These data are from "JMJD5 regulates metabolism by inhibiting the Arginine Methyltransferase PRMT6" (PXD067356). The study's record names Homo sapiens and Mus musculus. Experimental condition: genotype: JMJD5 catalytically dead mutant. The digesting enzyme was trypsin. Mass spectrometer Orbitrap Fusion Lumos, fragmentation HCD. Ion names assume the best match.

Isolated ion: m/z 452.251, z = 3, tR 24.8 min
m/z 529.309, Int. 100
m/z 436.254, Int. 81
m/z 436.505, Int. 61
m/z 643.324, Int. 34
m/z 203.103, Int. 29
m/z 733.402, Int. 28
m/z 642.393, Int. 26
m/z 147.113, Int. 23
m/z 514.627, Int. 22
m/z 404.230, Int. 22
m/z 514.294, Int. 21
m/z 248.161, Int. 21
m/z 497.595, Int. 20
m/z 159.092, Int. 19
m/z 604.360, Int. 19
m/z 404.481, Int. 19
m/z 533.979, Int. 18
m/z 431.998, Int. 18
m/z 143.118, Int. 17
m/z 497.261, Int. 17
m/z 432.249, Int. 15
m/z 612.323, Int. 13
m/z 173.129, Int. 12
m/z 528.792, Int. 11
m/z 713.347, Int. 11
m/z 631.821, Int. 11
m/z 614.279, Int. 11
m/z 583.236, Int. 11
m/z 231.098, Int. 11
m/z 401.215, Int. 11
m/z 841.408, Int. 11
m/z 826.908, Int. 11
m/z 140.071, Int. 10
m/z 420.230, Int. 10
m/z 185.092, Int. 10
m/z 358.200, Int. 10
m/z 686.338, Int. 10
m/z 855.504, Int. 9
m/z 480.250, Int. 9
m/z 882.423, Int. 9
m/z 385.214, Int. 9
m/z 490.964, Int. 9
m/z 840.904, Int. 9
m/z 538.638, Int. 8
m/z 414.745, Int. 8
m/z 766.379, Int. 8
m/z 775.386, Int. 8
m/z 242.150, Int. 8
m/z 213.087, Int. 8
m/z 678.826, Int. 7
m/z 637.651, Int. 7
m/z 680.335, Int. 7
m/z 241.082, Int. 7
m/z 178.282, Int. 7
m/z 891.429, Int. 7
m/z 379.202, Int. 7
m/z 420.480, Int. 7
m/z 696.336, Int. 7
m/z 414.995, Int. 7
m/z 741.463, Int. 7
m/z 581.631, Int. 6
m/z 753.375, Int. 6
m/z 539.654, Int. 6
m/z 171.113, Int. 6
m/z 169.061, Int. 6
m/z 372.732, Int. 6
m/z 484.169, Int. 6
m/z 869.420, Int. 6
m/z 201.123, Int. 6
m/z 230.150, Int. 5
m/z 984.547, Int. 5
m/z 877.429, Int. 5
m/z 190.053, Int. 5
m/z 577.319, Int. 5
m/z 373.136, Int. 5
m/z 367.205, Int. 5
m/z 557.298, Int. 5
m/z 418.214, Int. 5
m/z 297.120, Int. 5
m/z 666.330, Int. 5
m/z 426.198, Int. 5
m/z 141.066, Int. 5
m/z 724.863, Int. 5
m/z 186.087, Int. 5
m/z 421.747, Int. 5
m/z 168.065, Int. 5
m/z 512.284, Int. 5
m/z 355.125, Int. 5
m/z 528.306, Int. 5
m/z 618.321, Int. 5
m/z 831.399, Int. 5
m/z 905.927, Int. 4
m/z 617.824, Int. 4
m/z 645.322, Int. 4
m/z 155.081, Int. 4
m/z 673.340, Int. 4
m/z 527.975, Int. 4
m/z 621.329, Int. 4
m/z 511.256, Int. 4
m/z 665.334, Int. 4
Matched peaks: 147.113 (y(1)); 529.309 (y(4)); 642.393 (y(5)); 741.463 (y(6)); 855.504 (y(7)); 984.547 (y(8)); 557.298 (y(9)++); 621.329 (y(10)++); 242.150 (b(2)); 614.279 (b(5)); 713.347 (b(6)); 512.284 (y(4)-NH3); 612.323 (y(10)-H2O++); 355.125 (internal EEN-H2O); 373.136 (internal EEN)
Rank 1: IQEENVIPREK, probability 90%
Mods: none; Share of listed intensity explained: 20%; Bonds covered: 8 of 10; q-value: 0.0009; Source protein: Leucine-rich PPR motif-containing protein, mitochondrial (LRPPRC, P42704); Neutral mass: 1353.731 Da